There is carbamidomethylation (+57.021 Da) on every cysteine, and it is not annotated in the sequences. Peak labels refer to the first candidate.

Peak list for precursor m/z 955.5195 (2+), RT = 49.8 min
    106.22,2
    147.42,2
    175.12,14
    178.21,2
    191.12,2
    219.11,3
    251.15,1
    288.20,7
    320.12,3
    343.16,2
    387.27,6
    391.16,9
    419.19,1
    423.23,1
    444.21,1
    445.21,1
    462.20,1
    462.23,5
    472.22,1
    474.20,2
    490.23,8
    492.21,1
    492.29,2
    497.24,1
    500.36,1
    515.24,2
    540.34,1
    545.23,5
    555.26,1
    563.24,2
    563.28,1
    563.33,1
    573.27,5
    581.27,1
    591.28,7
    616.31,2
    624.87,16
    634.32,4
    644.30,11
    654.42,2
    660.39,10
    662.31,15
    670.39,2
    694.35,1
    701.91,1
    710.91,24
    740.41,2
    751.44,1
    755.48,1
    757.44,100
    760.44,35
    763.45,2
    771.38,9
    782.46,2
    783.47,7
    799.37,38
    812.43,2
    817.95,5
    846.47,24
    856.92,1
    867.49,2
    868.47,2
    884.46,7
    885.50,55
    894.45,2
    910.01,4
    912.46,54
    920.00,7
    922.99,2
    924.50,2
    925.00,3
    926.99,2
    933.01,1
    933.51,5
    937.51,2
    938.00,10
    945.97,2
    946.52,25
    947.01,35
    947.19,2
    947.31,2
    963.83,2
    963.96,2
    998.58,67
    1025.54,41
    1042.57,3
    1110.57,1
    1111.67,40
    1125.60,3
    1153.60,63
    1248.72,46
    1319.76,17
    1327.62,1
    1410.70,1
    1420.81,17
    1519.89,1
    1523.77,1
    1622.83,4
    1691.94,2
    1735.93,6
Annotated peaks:
y1	175.12
a2	191.12
b2	219.11
int(HL)	251.15
y2	288.20
int(FGD)	320.12
y3	387.27
b4	391.16
int(FGDV)	419.19
int(TAHL)	423.23
a5	462.23
b5-H2O	472.22
b5	490.23
int(HLLQ)	492.29
y4	500.36
a6	563.28
b6-H2O	573.27
b6	591.28
y10²⁺	624.87
a7	634.32
b7-H2O	644.30
y5	660.39
b7	662.31
y12-H2O²⁺	701.91
y12²⁺	710.91
y6-NH3	740.41
y13-H2O²⁺	751.44
y6	757.44
y13²⁺	760.44
a8	771.38
b8	799.37
y14²⁺	817.95
y15²⁺	846.47
b16²⁺	868.47
a9	884.46
y7	885.50
b9-H2O	894.45
b9	912.46
y16²⁺	920.00
parent-H2O²⁺	946.52
parent-NH3²⁺	947.01
y8	998.58
b10	1025.54
y9	1111.67
a11	1125.60
b11	1153.60
y10	1248.72
y11	1319.76
b13	1410.70
y12	1420.81
y13	1519.89
b14	1523.77
b15	1622.83
y15	1691.94
b16	1735.93
Likeliest peptide: AFGDVTAHLLQPCLVLR, probability 0.99
Theoretical neutral mass: 1909.0244 Da
Matched intensity: 90%
Measured neutral mass: 1909.024 Da
Residues whose order the peaks leave open: none

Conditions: Experimental condition: run type: standard. Ion dissociation was performed by HCD. Source: synthetic peptides.